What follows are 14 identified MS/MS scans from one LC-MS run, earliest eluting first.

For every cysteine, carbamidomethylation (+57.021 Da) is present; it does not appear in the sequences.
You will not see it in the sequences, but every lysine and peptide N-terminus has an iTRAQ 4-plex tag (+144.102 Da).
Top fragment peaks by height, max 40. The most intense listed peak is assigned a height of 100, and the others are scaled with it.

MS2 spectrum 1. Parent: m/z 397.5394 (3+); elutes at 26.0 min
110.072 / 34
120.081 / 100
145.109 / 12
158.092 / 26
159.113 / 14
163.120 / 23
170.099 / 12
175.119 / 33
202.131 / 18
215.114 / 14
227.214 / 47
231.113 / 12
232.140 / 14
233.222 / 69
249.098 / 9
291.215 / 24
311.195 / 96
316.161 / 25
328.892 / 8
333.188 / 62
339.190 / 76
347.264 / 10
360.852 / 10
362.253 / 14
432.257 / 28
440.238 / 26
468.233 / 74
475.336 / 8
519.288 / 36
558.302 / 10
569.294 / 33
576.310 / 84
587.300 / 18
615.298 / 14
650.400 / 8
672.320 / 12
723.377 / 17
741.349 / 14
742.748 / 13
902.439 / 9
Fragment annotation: 175.12 y1, 232.14 y2, 333.19 y3, 432.26 y4, 519.29 y5, 576.31 y6, 723.38 y7, 202.13 b1, 339.19 b2, 170.10 b2++, 468.23 b3, 615.30 b4, 672.32 b5, 158.09 y1-NH3, 215.11 y2-NH3, 316.16 y3-NH3, 558.30 y6-H2O, 741.35 b6-H2O, 311.20 a2, 440.24 a3, 110.07 immonium H, 120.08 immonium F, 145.11 whole tag
Leading candidate: GHEFGSVTGR (very high)
Modified residues: only the fixed ones
Calculated mass: 1189.5962 Da
Intensity explained: 72%
From protein: Adenylosuccinate synthetase (purA, Q5F9J5)
Protein positions: 296-305
Observed mass: 1189.596 Da
Stretches of unproven order: none

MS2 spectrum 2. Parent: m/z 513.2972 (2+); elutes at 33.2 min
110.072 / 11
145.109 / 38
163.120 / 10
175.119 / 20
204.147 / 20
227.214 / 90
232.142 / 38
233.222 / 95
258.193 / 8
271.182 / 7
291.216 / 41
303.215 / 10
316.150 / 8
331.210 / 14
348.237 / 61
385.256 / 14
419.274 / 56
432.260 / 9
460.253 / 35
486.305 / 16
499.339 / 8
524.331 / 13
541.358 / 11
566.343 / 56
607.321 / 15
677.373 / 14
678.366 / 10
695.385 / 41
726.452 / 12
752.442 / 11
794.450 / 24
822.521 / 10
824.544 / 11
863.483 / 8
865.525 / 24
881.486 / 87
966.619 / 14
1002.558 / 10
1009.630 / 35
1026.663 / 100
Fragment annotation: 291.22 y1, 348.24 y2, 419.27 y3, 566.34 y4, 695.39 y5, 794.45 y6, 232.14 b1, 331.21 b2, 460.25 b3, 607.32 b4, 677.37 y5-H2O, 204.15 a1, 303.22 a2, 432.26 a3, 145.11 whole tag
Leading candidate: SVEFAGK (very high)
Modified residues: only the fixed ones
Calculated mass: 1024.5797 Da
Intensity explained: 42%
Observed mass: 1024.580 Da
Stretches of unproven order: none

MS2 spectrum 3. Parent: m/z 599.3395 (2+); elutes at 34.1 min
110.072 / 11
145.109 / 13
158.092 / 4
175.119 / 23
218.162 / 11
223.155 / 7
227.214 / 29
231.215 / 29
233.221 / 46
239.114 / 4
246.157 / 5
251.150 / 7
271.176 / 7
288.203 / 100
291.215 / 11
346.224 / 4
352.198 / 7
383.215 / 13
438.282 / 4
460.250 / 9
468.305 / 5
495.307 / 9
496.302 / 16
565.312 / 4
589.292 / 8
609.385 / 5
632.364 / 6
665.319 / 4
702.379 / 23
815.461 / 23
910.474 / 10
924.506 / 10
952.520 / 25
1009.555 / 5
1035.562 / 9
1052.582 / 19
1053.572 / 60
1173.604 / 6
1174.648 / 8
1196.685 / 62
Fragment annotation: 175.12 y1, 288.20 y2, 460.25 y4, 589.29 y5, 702.38 y6, 815.46 y7, 952.52 y8, 246.16 b1, 383.22 b2, 496.30 b3, 609.39 b4, 910.47 b7, 158.09 y1-NH3, 271.18 y2-NH3, 218.16 a1, 468.31 a3, 223.16 internal HL-CO, 251.15 internal HL, 110.07 immonium H, 145.11 whole tag
Leading candidate: THLIEGDIR (very high)
Modified residues: only the fixed ones
Calculated mass: 1196.6635 Da
Intensity explained: 49%
Observed mass: 1196.664 Da
Stretches of unproven order: G6-D7

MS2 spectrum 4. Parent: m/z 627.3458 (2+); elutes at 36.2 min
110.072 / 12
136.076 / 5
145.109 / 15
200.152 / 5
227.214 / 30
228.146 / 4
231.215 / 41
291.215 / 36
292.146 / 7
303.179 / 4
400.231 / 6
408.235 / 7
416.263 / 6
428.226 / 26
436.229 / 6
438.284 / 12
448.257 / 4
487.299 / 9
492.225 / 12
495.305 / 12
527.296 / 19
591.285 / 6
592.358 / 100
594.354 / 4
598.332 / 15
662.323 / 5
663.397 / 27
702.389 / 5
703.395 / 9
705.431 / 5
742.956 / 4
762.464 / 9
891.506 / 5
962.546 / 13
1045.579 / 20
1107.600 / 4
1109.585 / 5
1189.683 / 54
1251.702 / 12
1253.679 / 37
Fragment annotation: 291.22 y1, 438.28 y2, 495.31 y3, 592.36 y4, 663.40 y5, 762.46 y6, 891.51 y7, 962.55 y8, 292.15 b1, 492.23 b3, 428.23 b3-CH4SO, 527.30 b4-CH4SO, 598.33 b5-CH4SO, 1253.68 precursor, 145.11 whole tag
Leading candidate: M[Oxidation]AEVAPGFK (very high)
Modified residues: oxidation on M1
Calculated mass: 1252.6729 Da
Intensity explained: 56%
From protein: Putative ABC-transporter, ATP-binding protein (yheS_3, A0A378VYN2)
Protein positions: 110-118
Observed mass: 1252.677 Da
Stretches of unproven order: none

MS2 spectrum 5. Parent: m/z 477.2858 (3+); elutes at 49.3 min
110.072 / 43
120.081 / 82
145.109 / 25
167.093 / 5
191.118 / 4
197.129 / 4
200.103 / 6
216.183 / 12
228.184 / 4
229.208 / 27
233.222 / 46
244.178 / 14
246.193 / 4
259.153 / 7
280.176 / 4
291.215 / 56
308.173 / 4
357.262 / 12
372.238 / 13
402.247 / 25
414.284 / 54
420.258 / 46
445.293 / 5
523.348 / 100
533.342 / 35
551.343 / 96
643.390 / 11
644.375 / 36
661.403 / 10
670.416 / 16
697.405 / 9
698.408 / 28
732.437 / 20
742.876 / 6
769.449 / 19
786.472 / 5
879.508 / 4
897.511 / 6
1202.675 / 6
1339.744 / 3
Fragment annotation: 291.22 y1, 420.26 y2, 533.34 y3, 661.40 y4, 732.44 y5, 879.51 y6, 244.18 b1, 357.26 b2, 414.28 b3, 551.34 b4, 698.41 b5, 769.45 b6, 897.51 b7, 402.25 y2-H2O, 643.39 y4-H2O, 644.38 y4-NH3, 216.18 a1, 523.35 a4, 670.42 a5, 200.10 internal AQ, 308.17 internal IGH, 110.07 immonium H, 120.08 immonium F, 145.11 whole tag
Leading candidate: VIGHFAQIEK (very high)
Modified residues: only the fixed ones
Calculated mass: 1428.8333 Da
Intensity explained: 83%
Observed mass: 1428.836 Da
Stretches of unproven order: none

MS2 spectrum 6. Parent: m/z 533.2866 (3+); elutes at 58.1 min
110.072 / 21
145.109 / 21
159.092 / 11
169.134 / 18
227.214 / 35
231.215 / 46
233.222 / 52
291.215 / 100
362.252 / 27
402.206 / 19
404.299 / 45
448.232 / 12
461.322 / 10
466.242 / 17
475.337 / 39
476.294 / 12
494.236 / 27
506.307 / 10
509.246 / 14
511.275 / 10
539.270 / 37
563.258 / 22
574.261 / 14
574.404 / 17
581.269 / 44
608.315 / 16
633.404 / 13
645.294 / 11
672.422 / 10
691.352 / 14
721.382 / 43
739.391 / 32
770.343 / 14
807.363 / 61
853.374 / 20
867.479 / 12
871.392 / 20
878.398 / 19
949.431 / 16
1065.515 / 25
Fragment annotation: 509.25 y4, 608.32 y5, 466.24 b3, 691.35 b5, 448.23 b3-H2O, 145.11 whole tag
Leading candidate: GYTPQISVVGYNR (high)
Modified residues: only the fixed ones
Calculated mass: 1596.8382 Da
Intensity explained: 9%
Observed mass: 1596.838 Da
Stretches of unproven order: G1-T3, P4-Q5, I6-V8, G10-R13
Likely co-fragmented peptide: DAAHLSLIATVAK (3+), giving 291.22 y1, 362.25 y2, 461.32 y3, 539.27 b4, 633.40 y5, 739.39 b6

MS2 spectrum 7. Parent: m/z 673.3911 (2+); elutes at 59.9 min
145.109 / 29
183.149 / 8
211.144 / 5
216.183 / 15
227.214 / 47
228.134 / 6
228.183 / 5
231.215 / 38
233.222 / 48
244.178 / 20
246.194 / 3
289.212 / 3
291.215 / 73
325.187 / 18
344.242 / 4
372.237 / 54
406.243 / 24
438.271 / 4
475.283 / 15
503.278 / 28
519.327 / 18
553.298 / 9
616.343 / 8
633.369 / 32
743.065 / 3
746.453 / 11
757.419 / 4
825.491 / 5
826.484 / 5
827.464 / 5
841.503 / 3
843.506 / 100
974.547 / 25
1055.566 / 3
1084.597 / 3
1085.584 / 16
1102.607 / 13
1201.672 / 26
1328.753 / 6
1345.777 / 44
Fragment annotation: 291.22 y1, 406.24 y2, 519.33 y3, 633.37 y4, 746.45 y5, 843.51 y6, 974.55 y7, 1102.61 y8, 244.18 b1, 372.24 b2, 503.28 b3, 827.46 b6, 1055.57 b8, 616.34 y4-NH3, 825.49 y6-H2O, 826.48 y6-NH3, 1084.60 y8-H2O, 1085.58 y8-NH3, 216.18 a1, 344.24 a2, 475.28 a3, 1345.78 precursor, 183.15 internal PI-CO, 211.14 internal PI, 228.13 internal IN, 325.19 internal PIN, 438.27 internal PINL, 553.30 internal PINLD, 145.11 whole tag
Leading candidate: VQMPINLDK (very high)
Modified residues: only the fixed ones
Calculated mass: 1344.7679 Da
Intensity explained: 76%
From protein: Adhesin (E8M63_05665, A0A4T9UDA3)
Protein positions: 67-75
Observed mass: 1344.768 Da
Stretches of unproven order: none

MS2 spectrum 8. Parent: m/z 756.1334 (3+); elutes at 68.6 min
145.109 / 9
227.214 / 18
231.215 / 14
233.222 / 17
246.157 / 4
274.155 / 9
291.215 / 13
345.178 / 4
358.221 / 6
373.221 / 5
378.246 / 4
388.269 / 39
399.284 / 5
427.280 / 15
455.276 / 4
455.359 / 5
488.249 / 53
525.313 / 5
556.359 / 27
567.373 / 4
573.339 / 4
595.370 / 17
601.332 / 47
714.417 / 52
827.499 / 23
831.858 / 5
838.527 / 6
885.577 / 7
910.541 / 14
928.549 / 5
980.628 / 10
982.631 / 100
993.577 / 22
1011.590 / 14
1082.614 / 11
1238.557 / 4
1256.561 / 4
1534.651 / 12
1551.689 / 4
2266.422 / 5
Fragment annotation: 291.22 y1, 388.27 y2, 556.36 y4, 885.58 y6, 982.63 y7, 274.16 b1, 373.22 b2, 488.25 b3, 601.33 b4, 714.42 b5, 827.50 b6, 928.55 b7, 910.54 b7-H2O, 1011.59 b8-H2O, 1082.61 b9-H2O, 246.16 a1, 573.34 a4, 345.18 internal TTAA, 427.28 internal PGK, 595.37 internal PGKPA, 145.11 whole tag
Leading candidate: EVDIIITTAAIPGKPAPK (very high)
Modified residues: only the fixed ones
Calculated mass: 2265.3673 Da
Intensity explained: 76%
Observed mass: 2265.378 Da
Stretches of unproven order: T8-I11, G13-K14, P15-A16

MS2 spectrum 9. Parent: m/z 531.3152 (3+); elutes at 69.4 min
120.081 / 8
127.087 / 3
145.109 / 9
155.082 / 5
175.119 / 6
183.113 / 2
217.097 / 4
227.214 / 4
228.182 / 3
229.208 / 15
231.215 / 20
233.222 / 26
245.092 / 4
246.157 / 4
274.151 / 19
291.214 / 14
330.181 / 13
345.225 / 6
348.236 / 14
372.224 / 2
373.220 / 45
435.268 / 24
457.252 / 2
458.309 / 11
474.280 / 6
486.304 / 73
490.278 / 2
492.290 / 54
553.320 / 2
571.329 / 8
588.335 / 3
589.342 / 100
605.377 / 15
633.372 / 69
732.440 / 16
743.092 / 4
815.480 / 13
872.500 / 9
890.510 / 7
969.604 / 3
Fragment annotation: 291.21 y1, 348.24 y2, 435.27 y3, 492.29 y4, 589.34 y5, 274.15 b1, 373.22 b2, 486.30 b3, 633.37 b4, 732.44 b5, 890.51 b7, 474.28 y4-H2O, 571.33 y5-H2O, 815.48 b6-H2O, 872.50 b7-H2O, 246.16 a1, 345.23 a2, 458.31 a3, 605.38 a4, 127.09 internal PG-CO, 155.08 internal PG, 120.08 immonium F, 145.11 whole tag
Leading candidate: EVIFVTGIPGSGK (very high)
Modified residues: only the fixed ones
Calculated mass: 1590.9225 Da
Intensity explained: 82%
Observed mass: 1590.924 Da
Stretches of unproven order: T6-G7

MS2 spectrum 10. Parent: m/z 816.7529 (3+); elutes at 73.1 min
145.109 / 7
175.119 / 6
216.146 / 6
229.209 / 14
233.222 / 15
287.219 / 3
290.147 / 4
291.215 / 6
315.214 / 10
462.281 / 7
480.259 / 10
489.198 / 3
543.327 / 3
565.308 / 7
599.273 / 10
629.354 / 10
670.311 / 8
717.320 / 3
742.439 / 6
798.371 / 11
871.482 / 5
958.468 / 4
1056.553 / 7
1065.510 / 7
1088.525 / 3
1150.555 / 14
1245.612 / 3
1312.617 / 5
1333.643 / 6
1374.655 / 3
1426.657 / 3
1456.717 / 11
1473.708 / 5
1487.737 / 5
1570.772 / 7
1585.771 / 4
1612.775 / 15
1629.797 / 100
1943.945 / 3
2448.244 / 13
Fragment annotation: 291.22 y1, 462.28 y3, 216.15 b1, 315.21 b2, 629.35 b4, 742.44 b5, 871.48 b6, 1056.55 b8, 287.22 a2, 2448.24 precursor, 145.11 whole tag
Leading candidate: AVWQLEQGASVAGTNSGWGNK (high)
Modified residues: only the fixed ones
Calculated mass: 2447.2437 Da
Intensity explained: 22%
Observed mass: 2447.237 Da
Stretches of unproven order: W3-Q4, Q7-G8, A9-W18, G19-N20

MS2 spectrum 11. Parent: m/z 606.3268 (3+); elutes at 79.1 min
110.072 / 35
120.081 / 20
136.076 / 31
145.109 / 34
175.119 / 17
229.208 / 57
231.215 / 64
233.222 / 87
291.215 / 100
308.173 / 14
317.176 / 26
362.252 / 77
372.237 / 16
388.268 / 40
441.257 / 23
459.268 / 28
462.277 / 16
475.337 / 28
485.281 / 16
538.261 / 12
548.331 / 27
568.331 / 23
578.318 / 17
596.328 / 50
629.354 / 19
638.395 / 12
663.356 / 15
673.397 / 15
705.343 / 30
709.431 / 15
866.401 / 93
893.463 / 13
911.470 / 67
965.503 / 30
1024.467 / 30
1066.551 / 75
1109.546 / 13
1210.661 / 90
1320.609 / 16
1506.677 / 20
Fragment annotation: 291.22 y1, 362.25 y2, 475.34 y3, 638.40 y4, 709.43 y5, 308.17 b1, 866.40 b7, 136.08 immonium Y, 145.11 whole tag
Leading candidate: YIGGSEDLEAYLAK (very high)
Modified residues: only the fixed ones
Calculated mass: 1815.9498 Da
Intensity explained: 29%
Observed mass: 1815.959 Da
Stretches of unproven order: I2-D7, L8-E9
Likely co-fragmented peptide: GGLSHISDMIDWAK (3+), giving 372.24 b3, 459.27 b4, 548.33 y3, 596.33 b5, 663.36 y4, 911.47 b8, 1109.55 y8

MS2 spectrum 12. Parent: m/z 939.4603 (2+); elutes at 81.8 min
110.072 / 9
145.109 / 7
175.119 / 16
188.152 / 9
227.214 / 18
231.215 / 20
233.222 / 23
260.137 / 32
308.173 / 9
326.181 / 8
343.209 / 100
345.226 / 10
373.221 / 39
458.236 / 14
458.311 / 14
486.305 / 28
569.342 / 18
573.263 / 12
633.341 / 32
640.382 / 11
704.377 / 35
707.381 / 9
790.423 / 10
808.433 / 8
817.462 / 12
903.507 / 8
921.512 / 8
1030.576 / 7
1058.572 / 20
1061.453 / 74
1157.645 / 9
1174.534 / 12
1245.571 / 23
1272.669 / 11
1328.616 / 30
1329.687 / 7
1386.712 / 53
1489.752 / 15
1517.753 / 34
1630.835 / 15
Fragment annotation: 175.12 y1, 343.21 y3, 458.24 y4, 573.26 y5, 1061.45 y9, 1174.53 y10, 1245.57 y11, 260.14 b1, 373.22 b2, 486.31 b3, 633.34 b4, 704.38 b5, 817.46 b6, 326.18 y3-NH3, 1328.62 y12-CH4SO, 569.34 b4-CH4SO, 640.38 b5-CH4SO, 345.23 a2, 458.31 a3, 145.11 whole tag
Leading candidate: DLIM[Oxidation]ALPEFDDDPAR (very high)
Modified residues: oxidation on M4
Calculated mass: 1876.8999 Da
Intensity explained: 64%
Observed mass: 1876.906 Da
Stretches of unproven order: P7-D10, P13-A14

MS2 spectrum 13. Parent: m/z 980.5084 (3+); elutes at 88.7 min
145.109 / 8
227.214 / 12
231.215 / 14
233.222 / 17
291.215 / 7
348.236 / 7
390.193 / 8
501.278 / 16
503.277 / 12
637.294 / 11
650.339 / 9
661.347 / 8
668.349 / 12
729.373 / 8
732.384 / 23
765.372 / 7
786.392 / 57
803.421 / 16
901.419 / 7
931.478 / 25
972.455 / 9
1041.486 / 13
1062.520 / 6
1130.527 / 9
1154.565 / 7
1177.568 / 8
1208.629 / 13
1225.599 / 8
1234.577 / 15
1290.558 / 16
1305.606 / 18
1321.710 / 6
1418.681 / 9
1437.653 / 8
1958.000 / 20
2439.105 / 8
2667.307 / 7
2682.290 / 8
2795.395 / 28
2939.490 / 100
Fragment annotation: 291.22 y1, 348.24 y2, 765.37 y6, 1041.49 y8, 1154.57 y9, 1225.60 y10, 668.35 b5, 650.34 b5-H2O, 931.48 b8-H2O, 145.11 whole tag
Leading candidate: HGESLPPSPGIGSLQLALFEGCAEGK (high)
Modified residues: only the fixed ones
Calculated mass: 2938.5102 Da
Intensity explained: 17%
From protein: Lysine--tRNA ligase (lysS, Q5F6U2)
Protein positions: 357-382
Observed mass: 2938.503 Da
Stretches of unproven order: H1-L5, P6-L16, F19-E20, G21-E24

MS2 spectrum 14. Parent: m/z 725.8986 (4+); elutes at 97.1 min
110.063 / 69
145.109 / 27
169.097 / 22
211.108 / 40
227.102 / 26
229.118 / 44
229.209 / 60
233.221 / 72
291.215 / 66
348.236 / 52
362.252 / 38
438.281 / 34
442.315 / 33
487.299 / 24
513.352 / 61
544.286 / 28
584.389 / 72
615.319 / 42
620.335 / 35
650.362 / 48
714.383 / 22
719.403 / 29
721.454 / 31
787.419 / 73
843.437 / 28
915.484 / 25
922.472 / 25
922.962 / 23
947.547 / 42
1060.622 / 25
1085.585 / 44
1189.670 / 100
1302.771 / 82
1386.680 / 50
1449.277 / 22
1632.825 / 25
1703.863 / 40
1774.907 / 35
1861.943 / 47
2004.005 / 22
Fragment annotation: 487.30 y4, 650.36 y5, 787.42 y6, 915.48 y7, 1085.59 y9, 1386.68 y12, 442.32 b3, 513.35 b4, 584.39 b5, 721.45 b6, 947.55 b8, 1060.62 b9, 1189.67 b10, 227.10 internal PE, 145.11 whole tag
Leading candidate: ALLAAHPELELIVADDGLQHYALQR (very high)
Modified residues: only the fixed ones
Calculated mass: 2899.5678 Da
Intensity explained: 40%
From protein: Tetraacyldisaccharide 4'-kinase (lpxK, Q5F9Z2)
Protein positions: 142-166
Observed mass: 2899.565 Da
Stretches of unproven order: A1-L3, P7-E8, L11-V13, A14-D16, G17-L18, A22-R25

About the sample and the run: Source species: Neisseria gonorrhoeae. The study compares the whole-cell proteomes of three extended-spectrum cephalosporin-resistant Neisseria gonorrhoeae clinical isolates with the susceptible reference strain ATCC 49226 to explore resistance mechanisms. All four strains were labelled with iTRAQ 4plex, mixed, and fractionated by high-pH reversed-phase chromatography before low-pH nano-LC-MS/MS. Recorded for this sample: material: cells; medium: GC agar; time: 20 h growth; extract: whole-cell lysate, tryptic peptides; itraq channels: reference strain ATCC 49226 (114) and three cephalosporin-resistant clinical isolates (115, 116, 117). Protein cleavage by trypsin. The mass spectrometer used for acquisition was Q Exactive.